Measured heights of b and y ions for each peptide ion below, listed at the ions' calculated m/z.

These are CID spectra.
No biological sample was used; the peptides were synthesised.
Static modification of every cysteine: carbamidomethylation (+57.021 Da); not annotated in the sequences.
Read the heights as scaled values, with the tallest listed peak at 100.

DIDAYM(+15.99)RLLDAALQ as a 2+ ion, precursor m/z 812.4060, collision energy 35
260.160	15	y2
331.198	6	y3
402.235	3	y4
517.262	9	y5
554.279	2	b9++
611.792	2	b10++
630.346	3	y6
647.311	20	b11++
682.829	100	b12++
698.350	2	y12++
725.281	5	b6
739.371	81	b13++
743.430	2	y7
754.893	3	y13++
881.382	3	b7
899.531	2	y8
994.466	5	b8
1046.566	2	y9
1107.550	24	b9
1209.630	2	y10
1222.577	10	b10
1293.614	25	b11
1364.651	54	b12
1477.736	22	b13

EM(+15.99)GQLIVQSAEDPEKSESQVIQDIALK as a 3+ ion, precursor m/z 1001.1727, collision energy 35
331.234	2	y3
444.318	14	y4
462.165	1	b4
557.827	12	y10++
559.345	5	y5
575.249	4	b5
687.404	9	y6
688.333	6	b6
729.912	4	y13++
787.402	3	b7
800.488	18	y7
836.398	1	b15++
842.959	30	y15++
879.914	2	b16++
899.556	11	y8
900.473	21	y16++
915.460	3	b8
944.436	2	b17++
964.994	17	y17++
1027.615	5	y9
1044.029	37	y19++
1051.981	2	b19++
1101.515	5	b20++
1108.058	32	y20++
1114.647	13	y10
1157.592	100	y21++
1202.572	3	b11
1214.134	50	y22++
1222.087	1	b22++
1243.689	3	y11
1270.676	30	y23++
1279.600	3	b23++
1317.599	4	b12
1330.721	6	y12
1336.142	5	b24++
1363.216	12	y25++
1371.661	3	b25++
1414.652	2	b13
1428.203	2	b26++
1458.816	1	y13
1684.912	2	y15

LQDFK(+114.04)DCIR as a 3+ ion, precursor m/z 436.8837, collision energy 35
175.119	12	y1
224.620	16	y3++
242.150	37	b2
282.134	4	y4++
288.203	15	y2
357.177	20	b3
373.695	30	b5++
403.203	48	y5++
431.209	4	b6++
448.234	31	y3
476.737	37	y6++
504.245	14	b4
511.224	3	b7++
534.251	100	y7++
563.261	73	y4
567.766	2	b8++
598.280	56	y8++
746.383	2	b5
805.398	4	y5

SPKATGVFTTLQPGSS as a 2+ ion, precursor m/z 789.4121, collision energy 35
347.156	43	y4
475.215	6	y5
485.272	1	b5
588.299	1	y6
616.338	4	b12++
641.362	20	b7
664.864	2	b13++
689.346	5	y7
693.375	4	b14++
697.370	2	y14++
736.891	12	b15++
745.896	6	y15++
889.478	7	b9
937.463	16	y9
990.525	5	b10
1093.552	2	y11
1103.609	18	b11
1194.600	2	y12
1231.668	100	b12

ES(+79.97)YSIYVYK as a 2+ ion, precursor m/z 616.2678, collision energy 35
297.048	1	b2
310.176	42	y2
409.245	31	y3
468.247	2	y7++
572.308	100	y4
685.392	15	y5
772.424	19	y6
935.487	3	y7

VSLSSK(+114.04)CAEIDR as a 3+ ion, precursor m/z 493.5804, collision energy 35
175.119	2	y1
187.108	11	b2
290.146	5	y2
300.192	2	b3
302.158	1	y5++
358.701	1	b6++
382.174	8	y6++
387.224	4	b4
403.230	16	y3
438.716	4	b7++
474.256	7	b5
503.243	5	y7++
532.273	17	y4
538.756	6	b9++
546.759	18	y8++
590.275	48	y9++
595.298	2	b10++
603.310	14	y5
646.817	100	y10++
652.811	1	b11++
690.333	46	y11++
716.394	3	b6
763.340	5	y6
876.424	1	b7

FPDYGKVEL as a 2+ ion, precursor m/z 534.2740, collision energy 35
245.128	11	b2
261.145	1	y2
360.213	9	y3
404.205	2	b7++
412.213	2	y7++
460.740	100	y8++
468.727	24	b8++
488.308	2	y4
523.219	5	b4
545.329	13	y5
580.240	2	b5
708.393	17	y6
807.404	7	b7
823.420	36	y7
920.472	8	y8
936.446	14	b8